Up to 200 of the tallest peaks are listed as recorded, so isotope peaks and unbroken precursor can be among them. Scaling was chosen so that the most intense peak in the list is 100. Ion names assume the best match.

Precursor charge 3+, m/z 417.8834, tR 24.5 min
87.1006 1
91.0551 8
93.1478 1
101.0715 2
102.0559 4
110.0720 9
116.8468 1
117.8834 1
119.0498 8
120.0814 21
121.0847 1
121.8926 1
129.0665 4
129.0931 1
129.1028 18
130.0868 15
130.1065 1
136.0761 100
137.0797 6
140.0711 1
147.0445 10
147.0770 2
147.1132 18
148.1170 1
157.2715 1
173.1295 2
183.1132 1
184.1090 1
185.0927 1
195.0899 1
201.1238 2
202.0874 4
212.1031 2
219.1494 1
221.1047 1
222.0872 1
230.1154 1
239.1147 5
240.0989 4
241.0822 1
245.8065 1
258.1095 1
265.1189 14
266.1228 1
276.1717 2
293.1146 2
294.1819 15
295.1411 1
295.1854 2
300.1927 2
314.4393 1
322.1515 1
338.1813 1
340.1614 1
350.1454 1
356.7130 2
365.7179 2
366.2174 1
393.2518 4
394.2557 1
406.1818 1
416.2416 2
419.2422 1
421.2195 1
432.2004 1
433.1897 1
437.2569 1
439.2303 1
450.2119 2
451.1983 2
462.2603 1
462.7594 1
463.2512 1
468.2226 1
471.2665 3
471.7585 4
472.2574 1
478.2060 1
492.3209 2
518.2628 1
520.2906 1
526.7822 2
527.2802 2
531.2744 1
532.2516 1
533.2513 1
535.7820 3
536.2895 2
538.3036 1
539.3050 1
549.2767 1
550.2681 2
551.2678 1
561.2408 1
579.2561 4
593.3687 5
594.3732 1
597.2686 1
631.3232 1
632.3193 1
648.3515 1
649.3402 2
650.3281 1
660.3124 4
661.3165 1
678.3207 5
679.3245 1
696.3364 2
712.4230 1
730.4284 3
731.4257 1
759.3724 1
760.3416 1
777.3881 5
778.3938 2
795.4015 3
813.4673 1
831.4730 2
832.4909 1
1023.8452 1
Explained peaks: 136.08 Y immonium, 120.08 F immonium, 129.10 y1-H2O, 147.11 y1, 130.09 y1-NH3, 294.18 y2, 265.12 a2, 110.07 H immonium, 137.08 Y immonium 13C, 593.37 y5, 239.11 int TH, 471.76 y8-NH3++, 102.06 E immonium, 393.25 y3, 240.10 int EQ-H2O, 535.78 y9-H2O++, 471.27 y8-H2O++, 730.43 y6, 831.47 y7, 295.19 y2 13C, 492.32 y4, 173.13 int TV-CO, 416.24 y7++, 365.72 y6++, 276.17 y2-H2O, 212.10 int QT-H2O, 293.11 b2, 356.71 y6-H2O++, 201.12 int TV, 101.07 Q immonium, 300.19 int TVV, 258.11 int EQ, 266.12 a2 13C, 813.47 y7-H2O, 340.16 int THT, 439.23 int THTV, 366.22 y6++ 13C, 594.37 y5 13C, 468.22 int QTHT, 148.12 y1 13C, 221.10 int TH-H2O, 130.11 y1-H2O 13C, 121.08 F immonium 13C, 472.26 y8-NH3++ 13C, 712.42 y6-H2O, 731.43 y6 13C, 394.26 y3 13C, 338.18 int HTV, 183.11 int TV-H2O, 230.12 int QT, 322.15 int THT-H2O
Sequence: YEQTHTVVFK
P(correct): 99%
Modified residues: none
Theoretical neutral mass: 1250.6295 Da
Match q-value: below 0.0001
From protein: YEATS domain-containing protein (FUG_LOCUS133133, A0A4E9D6L7)
Protein positions: 109-118
Species: Gibberella zeae
Residues the ladder does not order: Y1-E2

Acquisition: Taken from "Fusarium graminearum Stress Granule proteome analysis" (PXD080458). Organism: Fusarium graminearum. Sample conditions: extract: stress granule-enriched fraction. The proteins had been digested by trypsin. The instrument used was Q Exactive.